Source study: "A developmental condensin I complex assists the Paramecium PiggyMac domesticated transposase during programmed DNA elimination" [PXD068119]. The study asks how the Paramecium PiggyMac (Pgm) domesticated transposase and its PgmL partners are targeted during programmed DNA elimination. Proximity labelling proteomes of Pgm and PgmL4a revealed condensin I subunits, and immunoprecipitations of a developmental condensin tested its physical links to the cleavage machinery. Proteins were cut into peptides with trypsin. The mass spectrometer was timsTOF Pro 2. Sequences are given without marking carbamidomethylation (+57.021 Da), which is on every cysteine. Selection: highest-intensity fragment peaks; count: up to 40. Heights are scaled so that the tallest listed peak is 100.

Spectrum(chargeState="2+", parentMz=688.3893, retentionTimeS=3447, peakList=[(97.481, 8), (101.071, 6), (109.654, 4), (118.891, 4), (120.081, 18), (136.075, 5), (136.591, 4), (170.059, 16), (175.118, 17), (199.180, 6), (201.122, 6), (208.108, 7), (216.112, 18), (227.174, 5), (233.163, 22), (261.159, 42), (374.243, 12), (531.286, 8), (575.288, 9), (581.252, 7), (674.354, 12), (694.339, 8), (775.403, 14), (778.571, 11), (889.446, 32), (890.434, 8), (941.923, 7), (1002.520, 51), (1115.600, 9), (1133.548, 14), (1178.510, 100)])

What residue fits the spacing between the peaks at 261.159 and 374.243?
gap=113.084; residue=leucine or isoleucine (L/I); residue mass=113.084

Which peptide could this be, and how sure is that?
* FLILNTVGNTQR: 99%

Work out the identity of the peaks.
y1	175.118
y5	575.288
y6	674.354
y7	775.403
y8	889.446
b2	261.159
b3	374.243
a2	233.163
int LI-CO	199.180
int TV	201.122
int LI	227.174
imm(Q)	101.071
imm(F)	120.081

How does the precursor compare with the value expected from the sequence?
The theoretical m/z is 688.3883, which gives an error of +1.5 ppm.

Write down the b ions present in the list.
b2 and b3.